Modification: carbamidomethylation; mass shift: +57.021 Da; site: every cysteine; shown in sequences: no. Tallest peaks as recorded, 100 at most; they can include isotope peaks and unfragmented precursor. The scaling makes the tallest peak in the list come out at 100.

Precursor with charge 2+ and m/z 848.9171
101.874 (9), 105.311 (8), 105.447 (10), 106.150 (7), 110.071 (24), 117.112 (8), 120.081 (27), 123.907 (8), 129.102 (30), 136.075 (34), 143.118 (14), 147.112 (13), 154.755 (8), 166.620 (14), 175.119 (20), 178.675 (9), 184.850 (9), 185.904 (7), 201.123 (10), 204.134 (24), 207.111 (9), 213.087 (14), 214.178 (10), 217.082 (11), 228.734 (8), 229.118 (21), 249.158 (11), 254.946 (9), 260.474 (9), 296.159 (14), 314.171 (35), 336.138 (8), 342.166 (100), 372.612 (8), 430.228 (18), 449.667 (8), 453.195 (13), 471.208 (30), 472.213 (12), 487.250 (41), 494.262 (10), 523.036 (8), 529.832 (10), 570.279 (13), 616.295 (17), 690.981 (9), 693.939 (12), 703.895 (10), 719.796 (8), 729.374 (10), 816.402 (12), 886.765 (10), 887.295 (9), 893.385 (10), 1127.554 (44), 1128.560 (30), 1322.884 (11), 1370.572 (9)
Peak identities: y1 +K = 147.112; y2 +G = 204.134; y4 +PE = 430.228; y5 +G = 487.250; y6 +E = 616.295; y7 +L = 729.374; y8 +S = 816.402; y11 +PDV = 1127.554; b5 = 570.279; y1-H2O = 129.102; a2 = 229.118; int(IEA-H2O) = 296.159; int(IEA) = 314.171; y11 iso1 = 1128.560
Rank 1: [Acetyl]-VDIEAPDVSLEGPEGK (99%)
Chemical formula: C73H117N17O29; Calculated monoisotopic mass: 1695.8203 Da; Protein: Neuroblast differentiation-associated protein AHNAK (AHNAK, Q09666); Residues: 1162-1177; Protein's organism: Homo sapiens; Measured neutral mass: 1695.820 Da

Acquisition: Sample origin: Homo sapiens. Cleavage enzyme: trypsin. Frag. method: HCD.